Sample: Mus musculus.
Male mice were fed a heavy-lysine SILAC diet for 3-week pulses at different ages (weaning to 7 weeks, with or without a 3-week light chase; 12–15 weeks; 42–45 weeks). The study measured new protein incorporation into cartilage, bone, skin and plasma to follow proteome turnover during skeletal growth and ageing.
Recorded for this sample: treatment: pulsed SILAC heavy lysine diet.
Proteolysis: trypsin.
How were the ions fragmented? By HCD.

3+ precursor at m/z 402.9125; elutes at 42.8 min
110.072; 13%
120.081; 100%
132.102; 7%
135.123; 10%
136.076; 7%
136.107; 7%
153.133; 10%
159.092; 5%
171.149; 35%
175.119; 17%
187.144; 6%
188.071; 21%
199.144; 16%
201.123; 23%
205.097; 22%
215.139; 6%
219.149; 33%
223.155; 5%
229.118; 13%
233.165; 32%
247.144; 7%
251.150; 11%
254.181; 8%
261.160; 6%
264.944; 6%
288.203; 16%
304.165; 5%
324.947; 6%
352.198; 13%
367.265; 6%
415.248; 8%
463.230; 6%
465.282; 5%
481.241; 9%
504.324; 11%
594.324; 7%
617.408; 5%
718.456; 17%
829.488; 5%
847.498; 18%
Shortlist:
  LFVETLHITK(+6.02): 99%
Organism: Mus musculus
Stretches of unproven order: L1-F2
Fragment matches:
153.133,y1
254.181,y2
367.265,y3
504.324,y4
617.408,y5
718.456,y6
847.498,y7
261.160,b2
135.123,y1-H2O
136.107,y1-NH3
829.488,y7-H2O
415.248,y7-H2O(2+)
233.165,a2
187.144,internal TL-CO
201.123,internal VE-CO
215.139,internal TL
219.149,internal FV-CO
223.155,internal LH-CO
229.118,internal VE
247.144,internal FV
251.150,internal LH
352.198,internal TLH
465.282,internal TLHI
481.241,internal ETLH
110.072,imm H
120.081,imm F